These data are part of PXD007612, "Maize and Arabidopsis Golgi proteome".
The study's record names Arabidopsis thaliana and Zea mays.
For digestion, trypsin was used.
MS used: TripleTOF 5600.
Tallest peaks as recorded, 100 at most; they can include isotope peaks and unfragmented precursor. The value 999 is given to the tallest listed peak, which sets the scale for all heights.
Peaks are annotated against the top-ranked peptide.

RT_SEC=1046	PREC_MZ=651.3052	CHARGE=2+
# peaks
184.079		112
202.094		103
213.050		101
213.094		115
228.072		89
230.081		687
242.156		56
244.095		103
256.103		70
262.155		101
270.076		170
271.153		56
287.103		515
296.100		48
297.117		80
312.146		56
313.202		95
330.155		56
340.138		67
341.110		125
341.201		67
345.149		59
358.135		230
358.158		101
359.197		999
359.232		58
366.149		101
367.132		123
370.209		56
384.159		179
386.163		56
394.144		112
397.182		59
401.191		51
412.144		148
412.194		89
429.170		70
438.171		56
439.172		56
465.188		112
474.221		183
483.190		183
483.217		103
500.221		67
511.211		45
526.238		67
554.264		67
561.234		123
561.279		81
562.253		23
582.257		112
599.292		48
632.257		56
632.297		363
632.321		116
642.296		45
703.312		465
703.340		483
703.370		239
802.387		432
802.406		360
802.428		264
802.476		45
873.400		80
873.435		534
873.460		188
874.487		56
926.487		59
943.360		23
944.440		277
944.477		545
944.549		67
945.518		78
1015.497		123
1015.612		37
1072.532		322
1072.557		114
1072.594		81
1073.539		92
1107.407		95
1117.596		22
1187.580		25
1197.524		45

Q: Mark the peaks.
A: 359.197 y3, 474.221 y4, 561.234 y5, 632.297 y6, 703.312 y7, 802.387 y8, 873.435 y9, 944.477 y10, 1015.497 y11, 1072.532 y12, 1187.580 y13, 230.081 b2, 287.103 b3, 358.135 b4, 429.170 b5, 500.221 b6, 599.292 b7, 926.487 y10-H2O, 213.050 b2-NH3, 270.076 b3-NH3, 340.138 b4-H2O, 341.110 b4-NH3, 412.144 b5-NH3, 483.190 b6-NH3, 582.257 b7-NH3, 642.296 precursor-H2O 2+, 244.095 int(DGA), 1073.539 y12 M+1

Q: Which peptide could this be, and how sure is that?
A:
  NDGAAAVAASDPDK - 0.99